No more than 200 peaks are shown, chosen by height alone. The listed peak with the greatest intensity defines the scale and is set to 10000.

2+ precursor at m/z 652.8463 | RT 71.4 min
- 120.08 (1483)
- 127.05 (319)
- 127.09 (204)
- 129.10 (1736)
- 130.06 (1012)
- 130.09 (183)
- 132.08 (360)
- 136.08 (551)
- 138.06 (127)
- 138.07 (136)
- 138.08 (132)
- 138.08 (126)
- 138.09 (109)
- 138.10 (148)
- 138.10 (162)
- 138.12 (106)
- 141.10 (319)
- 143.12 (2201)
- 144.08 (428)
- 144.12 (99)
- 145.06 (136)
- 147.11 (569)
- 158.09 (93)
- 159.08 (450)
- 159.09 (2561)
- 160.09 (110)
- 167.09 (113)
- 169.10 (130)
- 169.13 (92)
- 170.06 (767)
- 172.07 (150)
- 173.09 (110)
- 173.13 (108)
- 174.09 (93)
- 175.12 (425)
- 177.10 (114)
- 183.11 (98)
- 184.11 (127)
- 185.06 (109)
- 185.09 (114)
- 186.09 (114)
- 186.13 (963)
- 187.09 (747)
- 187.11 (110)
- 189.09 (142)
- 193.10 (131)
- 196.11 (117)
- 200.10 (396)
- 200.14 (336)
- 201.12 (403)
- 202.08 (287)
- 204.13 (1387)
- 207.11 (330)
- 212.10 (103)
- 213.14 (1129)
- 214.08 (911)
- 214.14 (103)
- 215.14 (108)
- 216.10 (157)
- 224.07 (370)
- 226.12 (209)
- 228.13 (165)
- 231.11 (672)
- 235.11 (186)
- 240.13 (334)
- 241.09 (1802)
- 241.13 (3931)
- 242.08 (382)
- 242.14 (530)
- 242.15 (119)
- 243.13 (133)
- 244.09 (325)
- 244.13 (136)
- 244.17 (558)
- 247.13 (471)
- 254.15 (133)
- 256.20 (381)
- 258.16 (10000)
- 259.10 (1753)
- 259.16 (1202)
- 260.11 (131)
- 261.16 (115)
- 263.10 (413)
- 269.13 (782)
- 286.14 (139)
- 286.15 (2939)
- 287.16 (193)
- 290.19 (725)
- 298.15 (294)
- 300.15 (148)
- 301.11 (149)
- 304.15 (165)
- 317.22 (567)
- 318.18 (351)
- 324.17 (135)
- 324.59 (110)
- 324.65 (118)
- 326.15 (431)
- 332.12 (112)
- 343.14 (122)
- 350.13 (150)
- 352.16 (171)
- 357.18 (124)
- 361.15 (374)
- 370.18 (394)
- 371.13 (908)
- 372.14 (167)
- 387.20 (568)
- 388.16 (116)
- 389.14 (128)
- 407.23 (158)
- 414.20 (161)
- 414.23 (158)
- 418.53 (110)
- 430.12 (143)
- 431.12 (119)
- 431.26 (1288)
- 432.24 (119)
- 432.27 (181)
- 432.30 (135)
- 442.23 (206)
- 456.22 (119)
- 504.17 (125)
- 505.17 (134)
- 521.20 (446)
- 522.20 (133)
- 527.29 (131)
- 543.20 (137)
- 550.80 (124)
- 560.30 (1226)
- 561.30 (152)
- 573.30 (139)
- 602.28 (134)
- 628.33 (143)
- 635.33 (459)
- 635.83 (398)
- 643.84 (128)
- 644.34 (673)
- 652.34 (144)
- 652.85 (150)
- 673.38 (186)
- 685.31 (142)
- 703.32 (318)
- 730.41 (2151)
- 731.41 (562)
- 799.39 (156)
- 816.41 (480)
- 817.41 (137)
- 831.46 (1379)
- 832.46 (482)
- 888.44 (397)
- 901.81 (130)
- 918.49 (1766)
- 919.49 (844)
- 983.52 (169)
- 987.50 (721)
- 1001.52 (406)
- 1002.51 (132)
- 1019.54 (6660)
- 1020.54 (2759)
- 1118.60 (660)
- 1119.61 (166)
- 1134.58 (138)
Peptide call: WVTSTGIENIGK
Confidence: 99%
Chemical formula: C58H93N15O19 | Share of listed intensity explained: 53% | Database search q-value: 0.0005 | Precursor neutral mass: 1303.678 Da | Residues whose order the peaks leave open: none
Fragment ions:
* 258.16 = a2+
* 1019.54 = y10+
* 286.15 = b2+
* 1020.54 = y10+ isotope
* 159.09 = Imm-W
* 730.41 = y7+
* 918.49 = y9+
* 129.10 = y1-H2O+
* 204.13 = y2+
* 831.46 = y8+
* 431.26 = y4+
* 560.30 = y5+
* 259.16 = a2+ isotope
* 919.49 = y9+ isotope
* 1118.60 = y11+
* 147.11 = y1+
* 387.20 = b3+
* 317.22 = y3+
* 731.41 = y7+ isotope
* 832.46 = y8+ isotope
* 159.08 = int(TG)
* 1001.52 = y10-H2O+
* 201.12 = int(VT)
* 200.14 = int(NI-CO)
* 244.09 = int(EN)
* 287.16 = b2+ isotope
* 673.38 = y6+
* 130.09 = y1-NH3+
* 1119.61 = y11+ isotope
* 228.13 = int(NI)
* 414.20 = int(GIEN)
* 407.23 = y8-H2O++
* 414.23 = y4-NH3+
* 216.10 = int(EN-CO)
* 561.30 = y5+ isotope
* 300.15 = int(GIE)
* 189.09 = int(TS)
* 243.13 = int(IE)
* 643.84 = p-H2O++
* 357.18 = int(IEN)
* 550.80 = y11-H2O++
* 456.22 = b4-H2O+
* 160.09 = Imm-W isotope
* 187.11 = y2-NH3+
* 215.14 = int(IE-CO)
* 173.13 = int(VT-CO)
* 183.11 = int(VT-H2O)

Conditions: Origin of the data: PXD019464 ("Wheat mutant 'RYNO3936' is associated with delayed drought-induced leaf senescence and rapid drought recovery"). organism=Triticum aestivum. Conditions of this sample: material: leaf. Peptides were generated by digestion with trypsin. The experiment used Orbitrap Fusion as its mass spectrometer.